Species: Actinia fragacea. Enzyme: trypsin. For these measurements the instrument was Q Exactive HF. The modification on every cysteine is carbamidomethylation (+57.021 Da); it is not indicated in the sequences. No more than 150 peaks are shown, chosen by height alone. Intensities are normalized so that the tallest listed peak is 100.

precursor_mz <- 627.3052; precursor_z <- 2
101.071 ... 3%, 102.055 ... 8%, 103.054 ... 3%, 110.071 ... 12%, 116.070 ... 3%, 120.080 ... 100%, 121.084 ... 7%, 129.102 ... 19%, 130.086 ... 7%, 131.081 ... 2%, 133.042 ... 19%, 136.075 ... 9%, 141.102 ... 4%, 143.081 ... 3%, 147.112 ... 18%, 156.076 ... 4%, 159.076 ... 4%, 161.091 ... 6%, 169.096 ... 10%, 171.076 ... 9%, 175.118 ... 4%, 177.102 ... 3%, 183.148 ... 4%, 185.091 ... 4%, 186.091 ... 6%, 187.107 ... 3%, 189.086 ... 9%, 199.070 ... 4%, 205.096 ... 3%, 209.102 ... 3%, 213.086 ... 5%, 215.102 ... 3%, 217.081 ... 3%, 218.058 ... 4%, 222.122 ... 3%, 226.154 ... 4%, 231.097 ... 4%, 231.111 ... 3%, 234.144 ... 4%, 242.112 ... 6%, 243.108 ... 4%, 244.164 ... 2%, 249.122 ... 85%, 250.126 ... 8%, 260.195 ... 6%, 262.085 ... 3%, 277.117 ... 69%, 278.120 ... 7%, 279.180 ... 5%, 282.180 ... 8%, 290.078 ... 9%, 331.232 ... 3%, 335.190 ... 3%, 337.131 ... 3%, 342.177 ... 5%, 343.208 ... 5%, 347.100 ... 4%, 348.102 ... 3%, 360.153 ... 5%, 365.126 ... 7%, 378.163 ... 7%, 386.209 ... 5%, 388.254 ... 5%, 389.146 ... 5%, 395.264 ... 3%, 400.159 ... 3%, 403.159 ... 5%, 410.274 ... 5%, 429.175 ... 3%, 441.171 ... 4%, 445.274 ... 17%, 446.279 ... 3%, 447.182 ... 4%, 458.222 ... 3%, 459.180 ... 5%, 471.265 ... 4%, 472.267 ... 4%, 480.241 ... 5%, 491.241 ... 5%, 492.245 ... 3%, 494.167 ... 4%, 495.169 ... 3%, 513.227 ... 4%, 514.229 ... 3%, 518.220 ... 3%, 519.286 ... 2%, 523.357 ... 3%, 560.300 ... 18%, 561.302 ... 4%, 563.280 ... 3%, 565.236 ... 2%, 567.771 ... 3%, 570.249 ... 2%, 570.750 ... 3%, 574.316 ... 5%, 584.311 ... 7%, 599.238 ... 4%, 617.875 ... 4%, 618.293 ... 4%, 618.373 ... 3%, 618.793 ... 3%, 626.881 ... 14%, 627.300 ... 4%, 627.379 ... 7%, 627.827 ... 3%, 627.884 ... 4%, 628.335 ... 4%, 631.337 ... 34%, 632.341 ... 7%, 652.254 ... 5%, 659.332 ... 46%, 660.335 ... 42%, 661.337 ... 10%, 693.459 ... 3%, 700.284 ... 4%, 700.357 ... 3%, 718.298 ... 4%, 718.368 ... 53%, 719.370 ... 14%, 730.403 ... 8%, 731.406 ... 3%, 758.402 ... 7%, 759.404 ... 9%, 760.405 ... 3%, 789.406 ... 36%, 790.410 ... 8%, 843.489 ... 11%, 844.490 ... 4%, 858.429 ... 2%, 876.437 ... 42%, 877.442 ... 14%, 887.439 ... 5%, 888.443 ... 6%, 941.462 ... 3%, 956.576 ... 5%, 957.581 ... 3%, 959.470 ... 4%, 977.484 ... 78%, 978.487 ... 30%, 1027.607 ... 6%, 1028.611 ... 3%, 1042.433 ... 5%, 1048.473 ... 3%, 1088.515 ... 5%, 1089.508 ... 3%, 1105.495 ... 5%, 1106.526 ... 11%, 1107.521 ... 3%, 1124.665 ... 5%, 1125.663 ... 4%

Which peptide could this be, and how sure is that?
FETSASGEGGAIK (confidence 0.99)

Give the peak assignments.
imm(E) 102.055
imm(F) 120.080
imm(F) M+1 121.084
y(1)-H2O+ 129.102
y(1)-NH3+ 130.086
int. SA-CO 131.081
y(1)+ 147.112
int. SA 159.076
int. TS-CO 161.091
int. TS-H2O 171.076
int. TS 189.086
int. ET-H2O 213.086
int. ET 231.097
a(2)+ 249.122
a(2)+ M+1 250.126
y(2)+ 260.195
b(2)+ 277.117
b(2)+ M+1 278.120
y(3)+ 331.232
b(3)-H2O+ 360.153
b(3)+ 378.163
y(4)+ 388.254
y(5)+ 445.274
y(5)+ M+1 446.279
b(4)-H2O+ 447.182
y(11)-H2O++ 480.241
b(5)-H2O+ 518.220
y(6)+ 574.316
parent-H2O++ 618.293
parent-H2O++ M+1 618.793
parent++ 627.300
y(7)+ 631.337
y(7)+ M+1 632.341
y(8)-H2O+ 700.357
y(8)+ 718.368
y(8)+ M+1 719.370
y(9)+ 789.406
y(9)+ M+1 790.410
y(10)-H2O+ 858.429
y(10)+ 876.437
y(10)+ M+1 877.442
y(11)-H2O+ 959.470
y(11)+ 977.484
y(11)+ M+1 978.487
y(12)-H2O+ 1088.515
y(12)+ 1106.526
y(12)+ M+1 1107.521

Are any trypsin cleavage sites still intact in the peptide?
No missed sites.